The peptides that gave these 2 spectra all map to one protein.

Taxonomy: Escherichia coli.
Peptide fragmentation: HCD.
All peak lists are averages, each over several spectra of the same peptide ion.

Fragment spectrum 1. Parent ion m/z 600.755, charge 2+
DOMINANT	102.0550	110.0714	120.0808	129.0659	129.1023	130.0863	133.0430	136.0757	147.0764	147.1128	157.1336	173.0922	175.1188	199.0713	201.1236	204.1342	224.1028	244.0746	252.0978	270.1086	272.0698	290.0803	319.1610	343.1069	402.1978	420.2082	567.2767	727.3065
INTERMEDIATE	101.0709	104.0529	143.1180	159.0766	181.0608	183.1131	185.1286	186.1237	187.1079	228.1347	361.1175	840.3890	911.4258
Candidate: EC(+57.02)ALC(+57.02)FTN(+0.98)GK
Posterior probability: 0.99
Annotation: 319.1610 (y3), 343.1069 (b3-H2O), 204.1342 (y2), 272.0698 (b2-H2O), 420.2082 (y4), 129.1023 (y1-H2O), 727.3065 (y6), 147.1128 (y1), 120.0808 (imm. F), 157.1336 (internal AL-CO), 567.2767 (y5), 133.0430 (imm. C(cam)), 102.0550 (a1), 290.0803 (b2), 130.0863 (y1-NH3), 402.1978 (y4-H2O), 840.3890 (y7), 361.1175 (b3), 911.4258 (y8), 185.1286 (internal AL), 187.1079 (y2-NH3), 186.1237 (y2-H2O)

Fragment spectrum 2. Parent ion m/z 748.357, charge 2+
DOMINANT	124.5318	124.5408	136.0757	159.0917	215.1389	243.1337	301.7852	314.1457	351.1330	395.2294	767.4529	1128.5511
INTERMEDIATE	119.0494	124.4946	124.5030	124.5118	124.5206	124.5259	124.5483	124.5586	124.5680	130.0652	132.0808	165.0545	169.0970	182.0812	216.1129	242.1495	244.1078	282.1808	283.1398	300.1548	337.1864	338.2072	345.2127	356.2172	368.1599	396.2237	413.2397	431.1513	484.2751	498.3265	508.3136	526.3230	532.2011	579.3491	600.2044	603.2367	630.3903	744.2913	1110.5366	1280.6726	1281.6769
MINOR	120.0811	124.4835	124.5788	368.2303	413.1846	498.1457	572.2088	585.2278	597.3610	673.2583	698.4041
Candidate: ELLGLATGSDNGWY
Posterior probability: 0.99
Annotation: 159.0917 (imm. W), 215.1389 (a2), 136.0757 (imm. Y), 243.1337 (b2), 395.2294 (b4-H2O), 1128.5511 (b12), 182.0812 (y1), 413.2397 (b4), 1110.5366 (b12-H2O), 338.2072 (b3-H2O), 242.1495 (internal GLA), 498.3265 (a5), 526.3230 (b5), 508.3136 (b5-H2O), 579.3491 (b6-H2O), 368.1599 (y2), 356.2172 (b3), 698.4041 (b7), 597.3610 (b6)

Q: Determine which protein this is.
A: Ribosomal protein S12 methylthiotransferase accessory factor YcaO (ycaO, P75838).

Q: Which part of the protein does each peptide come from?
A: ECALCFTNGK (52-61), ELLGLATGSDNGWY (447-460).

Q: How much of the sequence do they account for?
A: Together they cover 24 out of 586 residues (4%).